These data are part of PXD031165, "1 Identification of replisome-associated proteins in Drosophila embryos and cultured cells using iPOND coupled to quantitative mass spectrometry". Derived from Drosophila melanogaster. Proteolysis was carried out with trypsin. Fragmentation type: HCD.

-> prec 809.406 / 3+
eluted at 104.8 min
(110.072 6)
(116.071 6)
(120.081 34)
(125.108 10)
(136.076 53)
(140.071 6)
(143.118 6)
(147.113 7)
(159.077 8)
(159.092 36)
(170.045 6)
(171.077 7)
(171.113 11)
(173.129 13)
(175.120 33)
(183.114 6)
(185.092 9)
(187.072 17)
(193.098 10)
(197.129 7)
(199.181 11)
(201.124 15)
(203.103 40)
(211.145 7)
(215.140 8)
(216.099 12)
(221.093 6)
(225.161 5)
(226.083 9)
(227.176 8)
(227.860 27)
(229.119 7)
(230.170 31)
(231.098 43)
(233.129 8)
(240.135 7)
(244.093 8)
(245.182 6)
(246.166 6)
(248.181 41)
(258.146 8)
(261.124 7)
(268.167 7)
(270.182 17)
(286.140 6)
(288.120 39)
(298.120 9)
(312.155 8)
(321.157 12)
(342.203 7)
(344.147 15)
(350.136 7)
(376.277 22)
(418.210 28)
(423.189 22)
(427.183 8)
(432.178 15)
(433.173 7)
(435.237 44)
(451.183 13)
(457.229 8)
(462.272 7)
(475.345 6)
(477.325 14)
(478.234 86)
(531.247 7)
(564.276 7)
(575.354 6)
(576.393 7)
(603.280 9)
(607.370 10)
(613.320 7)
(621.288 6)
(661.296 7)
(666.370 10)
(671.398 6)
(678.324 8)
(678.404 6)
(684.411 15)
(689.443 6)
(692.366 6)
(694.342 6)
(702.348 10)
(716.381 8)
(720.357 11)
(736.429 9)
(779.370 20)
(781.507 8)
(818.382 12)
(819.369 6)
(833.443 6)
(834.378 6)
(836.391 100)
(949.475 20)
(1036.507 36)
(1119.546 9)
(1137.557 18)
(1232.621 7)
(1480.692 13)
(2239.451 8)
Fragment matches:
175.12  y_1 +R
435.24  y_3 +PY
678.32  y_5 +NE
779.37  y_6 +T
836.39  y_7 +G
949.48  y_8 +L
1036.51  y_9 +S
1137.56  y_10 +T
1480.69  y_13 +DDL
231.10  b_2 +TE
288.12  b_3 +G
451.18  b_4 +Y
621.29  b_6 +IG
720.36  b_7 +V
833.44  b_8 +L
321.16  y_2-NH3
418.21  y_3-NH3
661.30  y_5-NH3
818.38  y_7-H2O
819.37  y_7-NH3
1119.55  y_10-H2O
1232.62  y_11-H2O
433.17  b_4-H2O
603.28  b_6-H2O
702.35  b_7-H2O
203.10  a_2
423.19  a_4
692.37  a_7
143.12  internal IG-CO
159.08  internal GT
171.11  internal IG
173.13  internal SL-CO
183.11  internal SL-H2O
187.07  internal EG
193.10  internal GY-CO
197.13  internal LT-H2O
199.18  internal LI-CO
201.12  internal SL
215.14  internal LT
216.10  internal TN
221.09  internal GY
226.08  internal NE-H2O
227.18  internal LI
229.12  internal ID
233.13  internal PY-CO
240.14  internal SLG-H2O
244.09  internal NE
258.15  internal SLG
261.12  internal PY
270.18  internal IGV
342.20  internal LID
344.15  internal IDD
350.14  internal EGY
457.23  internal LIDD
136.08  Y immonium
Proposed peptide: TEGYIGVLIDDLTSLGTNEPYR (very strong)
Mods: none
Formula: C107H168N26O38
Intensity explained: 61%
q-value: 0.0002
From protein: GH24245p (Dmel\CG4610, Q9W245)
Taxon: Drosophila melanogaster
Neutral mass: 2425.196 Da
Stretches of unproven order: T1-E2, I5-G6, D10-L12, N18-E19, P20-Y21